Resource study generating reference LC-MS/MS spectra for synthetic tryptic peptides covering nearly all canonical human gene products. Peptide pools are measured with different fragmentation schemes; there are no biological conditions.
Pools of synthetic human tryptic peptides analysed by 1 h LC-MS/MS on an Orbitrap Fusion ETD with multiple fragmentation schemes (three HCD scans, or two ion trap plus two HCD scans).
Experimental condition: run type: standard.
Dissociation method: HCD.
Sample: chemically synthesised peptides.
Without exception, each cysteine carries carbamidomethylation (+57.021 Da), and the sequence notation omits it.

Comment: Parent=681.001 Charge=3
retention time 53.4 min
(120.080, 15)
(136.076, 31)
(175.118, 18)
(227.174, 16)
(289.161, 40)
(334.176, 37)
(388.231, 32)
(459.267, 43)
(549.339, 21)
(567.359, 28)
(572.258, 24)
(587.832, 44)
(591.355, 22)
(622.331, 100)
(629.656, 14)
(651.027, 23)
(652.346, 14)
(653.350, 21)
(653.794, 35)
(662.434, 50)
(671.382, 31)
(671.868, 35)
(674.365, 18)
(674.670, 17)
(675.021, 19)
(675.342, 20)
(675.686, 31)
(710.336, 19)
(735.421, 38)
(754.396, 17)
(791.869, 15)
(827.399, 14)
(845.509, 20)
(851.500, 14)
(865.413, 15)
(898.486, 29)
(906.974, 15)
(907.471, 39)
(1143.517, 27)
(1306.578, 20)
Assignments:
y6: 622.331
y5: 459.267
y3: 289.161
y7: 735.421
YAV internal: 334.176
b11 2+: 653.794
y4: 388.231
imm. Y: 136.076
y8: 898.486
b10: 1143.517
b10 2+: 572.258
b11: 1306.578
b12 2+: 710.336
y1: 175.118
b7: 754.396
imm. F: 120.080
b13 2+: 791.869
b14 2+: 827.399
Candidates:
1. EHFVLGAMEEYLYAVGGR 90%
Modified residues: none; Molecular formula: C93H137N23O27S; Theoretical neutral mass: 2039.9775 Da; Neutral mass: 2039.981 Da